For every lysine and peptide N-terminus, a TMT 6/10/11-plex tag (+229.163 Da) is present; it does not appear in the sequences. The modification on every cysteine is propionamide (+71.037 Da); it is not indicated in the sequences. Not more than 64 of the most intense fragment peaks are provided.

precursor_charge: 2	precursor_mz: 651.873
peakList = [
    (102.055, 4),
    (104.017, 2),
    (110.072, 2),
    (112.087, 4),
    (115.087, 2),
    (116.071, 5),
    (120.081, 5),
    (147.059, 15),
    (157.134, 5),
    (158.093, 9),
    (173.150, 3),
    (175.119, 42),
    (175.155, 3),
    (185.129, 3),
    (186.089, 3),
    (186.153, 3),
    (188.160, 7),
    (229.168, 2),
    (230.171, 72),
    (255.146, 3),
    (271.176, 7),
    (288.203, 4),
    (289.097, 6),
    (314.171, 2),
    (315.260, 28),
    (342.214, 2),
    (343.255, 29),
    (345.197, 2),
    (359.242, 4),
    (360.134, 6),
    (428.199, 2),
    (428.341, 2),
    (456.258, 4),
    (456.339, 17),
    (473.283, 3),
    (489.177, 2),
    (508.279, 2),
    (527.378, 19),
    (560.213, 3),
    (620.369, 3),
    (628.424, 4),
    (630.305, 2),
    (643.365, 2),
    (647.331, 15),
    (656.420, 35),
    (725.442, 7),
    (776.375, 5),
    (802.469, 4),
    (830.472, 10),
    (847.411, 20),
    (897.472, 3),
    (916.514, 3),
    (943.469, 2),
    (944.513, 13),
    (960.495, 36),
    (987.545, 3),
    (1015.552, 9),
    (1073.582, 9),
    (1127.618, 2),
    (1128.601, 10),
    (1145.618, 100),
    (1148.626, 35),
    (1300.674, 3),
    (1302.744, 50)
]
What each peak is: immonium E at 102.055, immonium R-NH3 at 112.087, internal-IA-CO at 157.134, y1-NH3+ at 158.093, y1+ at 175.119, internal-IA at 185.129, internal-NA at 186.089, tag ion at 230.171, y2-NH3+ at 271.176, y2+ at 288.203, internal-CN at 289.097, internal-IAE at 314.171, a1+ at 315.260, y3-NH3+ at 342.214, b1+ at 343.255, y3+ at 359.242, internal-CNA at 360.134, a2+ at 428.341, y4-NH3+ at 456.258, b2+ at 456.339, y4+ at 473.283, internal-AECN at 489.177, b3+ at 527.378, a4+ at 628.424, y5-NH3+ at 630.305, p-NH3++ at 643.365, y5+ at 647.331, b4+ at 656.420, y6+ at 776.375, a5+ at 802.469, b5+ at 830.472, y7+ at 847.411, a6+ at 916.514, y8-NH3+ at 943.469, b6+ at 944.513, y8+ at 960.495, a7+ at 987.545, b7+ at 1015.552, p+ at 1302.744
Interpretation: IIAECNAIR (99%)
Modifications: only the fixed ones
Formula: C53[13C]4H100N15[15N]O16S
Calculated monoisotopic mass: 1301.7328 Da
Intensity explained: 68%
Source protein: Catenin alpha-3 (Ctnna3, Q65CL1)
Position in protein: 328-336

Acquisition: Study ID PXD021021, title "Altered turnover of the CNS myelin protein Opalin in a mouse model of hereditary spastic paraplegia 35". The sample originates from Mus musculus. The sample: material: brain myelin; mixed conditions: wild type and FA2H knockout at 6, 13 and 17 months. Cleavage enzyme: trypsin. For these measurements the instrument was LTQ Orbitrap Velos. Where isotope peaks gave a fragment's charge, it was converted to its singly charged m/z.